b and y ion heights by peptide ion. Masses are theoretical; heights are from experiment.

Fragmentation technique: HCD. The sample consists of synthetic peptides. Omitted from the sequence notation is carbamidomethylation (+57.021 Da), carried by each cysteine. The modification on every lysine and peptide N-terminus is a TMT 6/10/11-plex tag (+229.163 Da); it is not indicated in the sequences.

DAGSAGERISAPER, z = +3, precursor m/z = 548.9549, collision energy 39
(175.1190,999) y(1)
(201.1108,20) y(3)^2
(304.1616,10) y(2)
(345.1971,160) b(1)
(401.2143,130) y(3)
(414.7379,200) y(7)^2
(416.2343,40) b(2)
(472.2514,100) y(4)
(473.2557,130) b(3)
(479.2592,20) y(8)^2
(487.2487,220) b(8)^2
(507.7700,20) y(9)^2
(543.7907,30) b(9)^2
(559.2834,280) y(5)
(560.2878,210) b(4)
(586.8046,20) y(11)^2
(587.3067,100) b(10)^2
(615.3153,40) y(12)^2
(622.8253,260) b(11)^2
(631.3249,80) b(5)
(650.8339,260) y(13)^2
(671.3516,30) b(12)^2
(672.3675,130) y(6)
(688.3463,70) b(6)
(735.8729,270) b(13)^2
(817.3889,50) b(7)

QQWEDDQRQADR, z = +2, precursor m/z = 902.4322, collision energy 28
(175.1190,999) y(1)
(290.1459,30) y(2)
(358.2288,70) b(1)
(486.2874,80) b(2)
(489.2416,50) y(4)
(645.3427,30) y(5)
(672.3667,30) b(3)
(723.8215,40) y(11)^2
(773.4012,609) y(6)
(801.4092,120) b(4)
(815.3764,959) b(11)^2
(888.4282,480) y(7)
(916.4362,689) b(5)
(1003.4551,50) y(8)
(1031.4631,699) b(6)
(1629.7455,240) b(11)

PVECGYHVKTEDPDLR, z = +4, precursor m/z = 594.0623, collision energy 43
(175.1190,230) y(1)
(288.2030,999) y(2)
(327.2230,10) b(1)
(426.2914,160) b(2)
(500.2827,270) y(4)
(510.2831,20) b(9)^3
(536.7578,50) b(7)^2
(555.3340,120) b(3)
(601.8326,20) y(8)^2
(625.3221,20) b(12)^3
(651.3668,20) y(9)^2
(715.3646,50) b(4)
(772.3861,150) b(5)
(845.4000,10) y(7)
(935.4494,90) b(6)

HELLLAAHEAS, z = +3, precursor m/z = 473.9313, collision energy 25
(106.0499,90) y(1)
(177.0870,30) y(2)
(184.1182,20) b(1)^2
(248.6395,300) b(2)^2
(293.1350,30) y(6)^2
(305.1815,999) b(3)^2
(306.1296,20) y(3)
(349.6770,160) y(7)^2
(361.7236,779) b(4)^2
(367.2291,160) b(1)
(418.2656,220) b(5)^2
(443.1885,150) y(4)
(453.7841,130) b(6)^2
(489.3027,40) b(7)^2
(496.2717,569) b(2)
(514.2256,220) y(5)
(557.8322,60) b(8)^2
(585.2627,579) y(6)
(609.3558,819) b(3)
(622.3535,100) b(9)^2
(657.8720,90) b(10)^2
(698.3468,529) y(7)
(722.4398,400) b(4)
(811.4308,160) y(8)
(835.5239,20) b(5)
(924.5149,10) y(9)
(977.5981,30) b(7)